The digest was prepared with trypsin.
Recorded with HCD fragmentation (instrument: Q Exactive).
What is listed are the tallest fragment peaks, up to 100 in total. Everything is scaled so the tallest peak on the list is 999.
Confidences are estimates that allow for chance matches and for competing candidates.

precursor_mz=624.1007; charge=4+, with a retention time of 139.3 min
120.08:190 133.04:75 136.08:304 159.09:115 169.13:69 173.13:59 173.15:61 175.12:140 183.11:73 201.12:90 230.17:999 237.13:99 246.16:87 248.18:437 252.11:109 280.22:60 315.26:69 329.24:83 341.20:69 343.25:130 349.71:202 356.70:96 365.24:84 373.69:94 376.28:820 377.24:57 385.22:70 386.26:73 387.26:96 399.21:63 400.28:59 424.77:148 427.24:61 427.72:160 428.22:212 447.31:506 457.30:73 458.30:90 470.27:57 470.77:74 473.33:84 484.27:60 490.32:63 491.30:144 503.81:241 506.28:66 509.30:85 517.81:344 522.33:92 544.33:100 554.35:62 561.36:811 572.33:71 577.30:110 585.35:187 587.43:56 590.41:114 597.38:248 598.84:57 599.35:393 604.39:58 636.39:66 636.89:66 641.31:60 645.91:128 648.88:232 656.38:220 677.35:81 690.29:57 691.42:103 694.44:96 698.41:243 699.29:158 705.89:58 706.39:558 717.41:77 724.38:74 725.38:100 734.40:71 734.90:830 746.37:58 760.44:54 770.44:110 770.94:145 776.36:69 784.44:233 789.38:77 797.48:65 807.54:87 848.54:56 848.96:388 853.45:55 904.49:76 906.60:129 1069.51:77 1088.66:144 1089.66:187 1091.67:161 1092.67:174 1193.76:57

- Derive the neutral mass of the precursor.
  The value is 2492.374 Da, the product of (m/z − 1.00728) and 4.

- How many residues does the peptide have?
  Length: 15 residues.

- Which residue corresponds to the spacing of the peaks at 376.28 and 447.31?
  For a gap of 71.03, the match is alanine (A), with residue mass 71.04.

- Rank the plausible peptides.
  (tmt)-K(tmt)FNWYVDGVEVHNAK(tmt) (prob. 99%)

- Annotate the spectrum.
  376.28: y(1) | 447.31: y(2) | 561.36: y(3) | 698.41: y(4) | 349.71: y(4)++ | 797.48: y(5) | 587.43: b(1) | 848.54: b(3) | 424.77: b(3)++ | 517.81: b(4)++ | 599.35: b(5)++ | 648.88: b(6)++ | 706.39: b(7)++ | 734.90: b(8)++ | 784.44: b(9)++ | 848.96: b(10)++ | 544.33: y(3)-NH3 | 341.20: y(4)-NH3++ | 509.30: b(4)-NH3++ | 237.13: VH internal | 252.11: HN internal | 120.08: imm(F) | 136.08: imm(Y) | 159.09: imm(W) | 230.17: tag ion

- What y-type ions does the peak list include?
  y1, y2, y3, y4 and y5.

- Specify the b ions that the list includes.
  b1, b3, b4, b5, b6, b7, b8, b9 and b10.